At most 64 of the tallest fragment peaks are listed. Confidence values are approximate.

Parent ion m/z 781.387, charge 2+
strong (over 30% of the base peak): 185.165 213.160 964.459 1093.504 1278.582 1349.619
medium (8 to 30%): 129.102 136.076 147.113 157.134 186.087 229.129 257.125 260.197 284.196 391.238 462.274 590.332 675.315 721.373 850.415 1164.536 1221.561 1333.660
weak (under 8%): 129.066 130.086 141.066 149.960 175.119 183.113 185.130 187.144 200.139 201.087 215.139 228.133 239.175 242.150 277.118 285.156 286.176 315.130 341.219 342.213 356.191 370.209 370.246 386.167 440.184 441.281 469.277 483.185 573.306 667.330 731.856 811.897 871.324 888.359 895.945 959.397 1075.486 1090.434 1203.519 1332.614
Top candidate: VLAGGAENEMQAMLK (99%)
Modified residues: none
Chemical formula: C65H112N18O22S2
Explained intensity: 82%
Cleavages seen: 14 of 14
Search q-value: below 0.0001
Observed mass: 1560.759 Da
Order taken from the database: none
Peaks accounted for:
147.113	y1
260.197	y2
391.238	y3
462.274	y4
590.332	y5
721.373	y6
850.415	y7
964.459	y8
1093.504	y9
1164.536	y10
1221.561	y11
1278.582	y12
1349.619	y13
675.315	y13 2+
731.856	y14 2+
213.160	b2
284.196	b3
341.219	b4
469.277	b6
129.102	y1-H2O
130.086	y1-NH3
573.306	y5-NH3
1075.486	y9-H2O
185.165	a2
441.281	a6
129.066	internal-AG
157.134	internal-LA-CO
185.130	internal-LA
186.087	internal-AGG
201.087	internal-AE
242.150	internal-LAG
257.125	internal-AGGA
315.130	internal-AEN

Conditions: Biological source: Paracoccus denitrificans SD1. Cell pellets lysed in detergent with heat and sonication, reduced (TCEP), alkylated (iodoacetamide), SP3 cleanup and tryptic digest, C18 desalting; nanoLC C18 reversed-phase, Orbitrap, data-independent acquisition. Recorded for this sample: material: cells. Cleavage enzyme: trypsin. Instrument: Orbitrap Exploris 480, HCD.